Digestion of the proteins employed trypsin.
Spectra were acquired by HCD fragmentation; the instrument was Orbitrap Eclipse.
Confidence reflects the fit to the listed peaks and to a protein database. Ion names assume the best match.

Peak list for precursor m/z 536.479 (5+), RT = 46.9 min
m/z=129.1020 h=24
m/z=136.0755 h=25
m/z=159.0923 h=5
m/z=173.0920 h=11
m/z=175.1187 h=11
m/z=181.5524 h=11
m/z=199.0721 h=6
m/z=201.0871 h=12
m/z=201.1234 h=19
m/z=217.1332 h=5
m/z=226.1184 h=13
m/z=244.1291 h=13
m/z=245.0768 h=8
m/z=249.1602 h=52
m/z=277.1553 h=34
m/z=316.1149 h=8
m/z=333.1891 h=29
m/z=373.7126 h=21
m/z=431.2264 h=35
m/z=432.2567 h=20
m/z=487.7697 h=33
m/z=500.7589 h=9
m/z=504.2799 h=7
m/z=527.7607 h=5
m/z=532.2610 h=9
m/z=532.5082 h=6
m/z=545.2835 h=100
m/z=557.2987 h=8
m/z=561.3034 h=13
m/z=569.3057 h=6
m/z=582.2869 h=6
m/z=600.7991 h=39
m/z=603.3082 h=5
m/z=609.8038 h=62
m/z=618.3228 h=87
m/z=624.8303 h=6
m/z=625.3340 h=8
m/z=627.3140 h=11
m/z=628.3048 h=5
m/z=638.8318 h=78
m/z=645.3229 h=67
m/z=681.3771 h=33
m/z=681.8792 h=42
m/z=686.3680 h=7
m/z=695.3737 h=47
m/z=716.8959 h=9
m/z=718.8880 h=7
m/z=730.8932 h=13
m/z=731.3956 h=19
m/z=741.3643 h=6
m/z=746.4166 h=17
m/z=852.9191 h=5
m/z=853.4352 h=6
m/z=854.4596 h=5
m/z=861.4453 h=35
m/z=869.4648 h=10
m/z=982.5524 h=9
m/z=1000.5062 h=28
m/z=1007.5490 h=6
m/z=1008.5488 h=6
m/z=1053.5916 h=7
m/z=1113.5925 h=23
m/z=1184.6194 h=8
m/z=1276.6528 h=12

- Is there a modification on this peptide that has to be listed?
  Nope.

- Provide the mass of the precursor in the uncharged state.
  The m/z less the proton mass (1.00728), all multiplied by 5, is 2677.359 Da.

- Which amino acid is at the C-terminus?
  Residue: arginine (R).

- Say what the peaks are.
  175.1187,y1+
333.1891,y3+
432.2567,y4+
561.3034,y5+
618.3228,y6+
746.4166,y7+
373.7126,y7++
861.4453,y8+
431.2264,y8++
487.7697,y9++
545.2835,y10++
609.8038,y11++
645.3229,y12++
277.1553,b2+
1007.5490,b8+
504.2799,b8++
1276.6528,b11+
638.8318,b11++
695.3737,b12++
730.8932,b13++
852.9191,b15++
600.7991,y11-H2O++
686.3680,b12-H2O++
249.1602,a2+
173.0920,int(AE-CO)
201.0871,int(AE)
244.1291,int(DK)
245.0768,int(ED)
316.1149,int(AED)
627.3140,int(PFPDGL)
136.0755,imm(Y)
731.3956,b13++ iso1
1008.5488,b8+ iso1

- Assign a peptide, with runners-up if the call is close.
  LYMKARPFPDGLAEDIDKGEVSAR
Estimated confidence: very high, 99%